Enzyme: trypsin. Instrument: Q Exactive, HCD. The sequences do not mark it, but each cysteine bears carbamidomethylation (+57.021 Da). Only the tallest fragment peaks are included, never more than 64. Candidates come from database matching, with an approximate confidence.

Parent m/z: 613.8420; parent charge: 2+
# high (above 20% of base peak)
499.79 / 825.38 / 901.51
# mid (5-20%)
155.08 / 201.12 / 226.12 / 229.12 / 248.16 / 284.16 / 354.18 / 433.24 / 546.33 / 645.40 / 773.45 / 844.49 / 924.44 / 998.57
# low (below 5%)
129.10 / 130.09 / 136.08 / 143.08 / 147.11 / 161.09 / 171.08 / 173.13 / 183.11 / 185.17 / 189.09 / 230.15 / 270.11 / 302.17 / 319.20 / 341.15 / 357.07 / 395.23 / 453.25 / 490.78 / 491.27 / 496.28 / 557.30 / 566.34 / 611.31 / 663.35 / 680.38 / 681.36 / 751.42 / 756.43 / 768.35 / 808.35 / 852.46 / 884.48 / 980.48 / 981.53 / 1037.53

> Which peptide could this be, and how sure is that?
IDPGAQVLNATK - 0.99

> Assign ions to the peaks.
129.10 is y1-H2O, 130.09 is y1-NH3, 147.11 is y1, 155.08 is internal PG, 201.12 is a2, 226.12 is internal PGA, 229.12 is b2, 230.15 is y2-H2O, 248.16 is y2, 270.11 is internal DPG, 302.17 is y3-NH3, 319.20 is y3, 341.15 is internal DPGA, 354.18 is internal PGAQ, 433.24 is y4, 453.25 is internal PGAQV, 490.78 is y10-H2O++, 491.27 is y10-NH3++, 499.79 is y10++, 546.33 is y5, 557.30 is y11++, 645.40 is y6, 663.35 is b7-H2O, 681.36 is b7, 756.43 is y7-NH3, 773.45 is y7, 844.49 is y8, 884.48 is y9-NH3, 901.51 is y9, 981.53 is y10-NH3, 998.57 is y10

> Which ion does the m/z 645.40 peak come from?
m/z 645.40 is due to y6, that is, the last 6 residues (VLNATK), charge 1+.

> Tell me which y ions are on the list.
y1, y2, y3, y4, y5, y6, y7, y8, y9, y10 and y11.